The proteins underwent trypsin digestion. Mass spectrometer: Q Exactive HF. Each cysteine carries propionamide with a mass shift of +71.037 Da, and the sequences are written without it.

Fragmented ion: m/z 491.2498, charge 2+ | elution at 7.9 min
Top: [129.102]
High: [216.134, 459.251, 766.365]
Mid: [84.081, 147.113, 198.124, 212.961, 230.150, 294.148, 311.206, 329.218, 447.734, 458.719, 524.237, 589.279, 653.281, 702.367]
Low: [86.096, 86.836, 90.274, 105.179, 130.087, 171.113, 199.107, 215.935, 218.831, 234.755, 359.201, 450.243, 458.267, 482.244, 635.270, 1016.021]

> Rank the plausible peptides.
SKIETEM(ox)K [highly likely, 90%]

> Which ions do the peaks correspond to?
immonium K-NH3: 84.081
immonium L/I: 86.096
y1-H2O: 129.102
y1-NH3: 130.087
y1: 147.113
b2-H2O: 198.124
b2-NH3: 199.107
b2: 216.134
y2-CH4SO: 230.150
y2: 294.148
b3-H2O: 311.206
b3: 329.218
y7(2+): 447.734
b4: 458.267
precursor-CH4SO(2+): 459.251
precursor-H2O(2+): 482.244
y4: 524.237
y5-CH4SO: 589.279
y5-H2O: 635.270
y5: 653.281
y6-CH4SO: 702.367
y6: 766.365

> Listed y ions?
y1, y2, y4, y5, y6 and y7.

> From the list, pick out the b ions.
b2, b3 and b4.

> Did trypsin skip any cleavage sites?
The peptide has 1, after K2.